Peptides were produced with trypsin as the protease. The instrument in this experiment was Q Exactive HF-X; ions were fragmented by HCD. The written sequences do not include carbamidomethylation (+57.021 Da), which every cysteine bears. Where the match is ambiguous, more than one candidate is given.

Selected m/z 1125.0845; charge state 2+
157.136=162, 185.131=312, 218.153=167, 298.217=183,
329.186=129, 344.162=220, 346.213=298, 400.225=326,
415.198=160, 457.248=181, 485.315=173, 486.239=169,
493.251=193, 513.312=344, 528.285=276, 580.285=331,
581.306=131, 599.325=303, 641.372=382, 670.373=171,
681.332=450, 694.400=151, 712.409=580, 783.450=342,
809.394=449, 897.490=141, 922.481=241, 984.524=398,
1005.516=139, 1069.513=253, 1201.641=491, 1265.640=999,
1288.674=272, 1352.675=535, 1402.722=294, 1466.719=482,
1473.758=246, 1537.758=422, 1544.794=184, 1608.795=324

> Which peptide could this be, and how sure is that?
AILSGAQAANSPVM[Oxidation]IQTSM[Oxidation]GAAK, near certain, 99%

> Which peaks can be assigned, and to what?
218.153 (y2) | 346.213 (y4) | 493.251 (y5) | 580.285 (y6) | 681.332 (y7) | 809.394 (y8) | 922.481 (y9) | 1069.513 (y10) | 1265.640 (y12) | 1352.675 (y13) | 1466.719 (y14) | 1537.758 (y15) | 1608.795 (y16) | 185.131 (b2) | 298.217 (b3) | 513.312 (b6) | 641.372 (b7) | 712.409 (b8) | 783.450 (b9) | 897.490 (b10) | 984.524 (b11) | 329.186 (y4-NH3) | 1005.516 (y10-CH4SO) | 1201.641 (y12-CH4SO) | 1288.674 (y13-CH4SO) | 1402.722 (y14-CH4SO) | 1473.758 (y15-CH4SO) | 1544.794 (y16-CH4SO) | 694.400 (b8-H2O) | 157.136 (a2) | 485.315 (a6) | 344.162 (int(SGAQ))

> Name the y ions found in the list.
y2, y4, y5, y6, y7, y8, y9, y10, y12, y13, y14, y15 and y16.